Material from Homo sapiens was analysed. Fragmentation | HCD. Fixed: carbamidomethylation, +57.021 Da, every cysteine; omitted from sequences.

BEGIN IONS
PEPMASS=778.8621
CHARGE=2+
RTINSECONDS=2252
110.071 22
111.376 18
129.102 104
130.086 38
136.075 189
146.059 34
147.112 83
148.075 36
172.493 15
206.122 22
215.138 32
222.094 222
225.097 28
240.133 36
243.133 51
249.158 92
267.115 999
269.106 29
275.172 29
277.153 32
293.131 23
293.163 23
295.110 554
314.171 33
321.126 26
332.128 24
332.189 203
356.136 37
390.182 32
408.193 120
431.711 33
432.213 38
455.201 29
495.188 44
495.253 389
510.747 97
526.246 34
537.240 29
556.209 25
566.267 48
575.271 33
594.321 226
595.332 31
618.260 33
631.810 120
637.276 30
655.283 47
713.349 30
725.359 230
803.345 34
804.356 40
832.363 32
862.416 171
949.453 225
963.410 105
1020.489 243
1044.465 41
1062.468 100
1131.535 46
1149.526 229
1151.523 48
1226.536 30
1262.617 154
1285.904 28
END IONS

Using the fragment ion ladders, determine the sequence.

The precursor at m/z 778.8621, charge 2+, has a neutral mass of 1555.710 Da.

y ions, from the C-terminus, starting at water plus a proton (19.018):
y1 147.112: +128.094 = K
y2 275.172: +128.060 = Q
y3 332.189: +57.017 = G
y4 495.253: +163.064 = Y
y5 594.321: +99.068 = V
y6 725.359: +131.038 = M
y7 862.416: +137.057 = H
y8 949.453: +87.037 = S
y9 1020.489: +71.036 = A
y10 1149.526: +129.037 = E
y11 1262.617: +113.091 = L/I
MH+ exceeds the last y ion by 294.10, corresponding to a gap (could be F + M(+15.99), or M + Y, in either order)

b ladder (N-terminus first), start = proton (1.007):
b2 295.110: +294.103 = a gap (could be F + M(+15.99), or M + Y, in either order)
b3 408.193: +113.083 = L/I
b4 537.240: +129.047 = E
b ion 832.363: +295.123 = a gap of unknown composition
b ion 963.410: +131.047 = M
b ion 1062.468: +99.058 = V

Reading, N- to C-terminus: (294.103 Da)LEASHMVYGQK (unresolved stretches are given as masses). Read L as L or I.

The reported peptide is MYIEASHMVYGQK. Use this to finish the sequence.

MY accounts for the 294.103 gap (calc. 294.104).
The whole peptide comes to 1555.716 Da, against 1555.710 measured.

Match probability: 0.99
Identified fragments:
y1: 147.112
y2: 275.172
y3: 332.189
y4: 495.253
y5: 594.321
y6: 725.359
y7: 862.416
y7++: 431.711
y8: 949.453
y9: 1020.489
y9++: 510.747
y10: 1149.526
y10++: 575.271
y11: 1262.617
y11++: 631.810
y12++: 713.349
b2: 295.110
b3: 408.193
b4: 537.240
b7: 832.363
b8: 963.410
b9: 1062.468
y1-H2O: 129.102
y1-NH3: 130.086
y10-H2O: 1131.535
y10-H2O++: 566.267
b3-H2O: 390.182
b9-H2O: 1044.465
a2: 267.115
internal-IE-CO: 215.138
internal-SH: 225.097
internal-IE: 243.133
internal-YI-CO: 249.158
internal-HM: 269.106
internal-YI: 277.153
internal-IEA: 314.171
internal-SHM: 356.136
internal-SHMV: 455.201
imm H: 110.071
imm Y: 136.075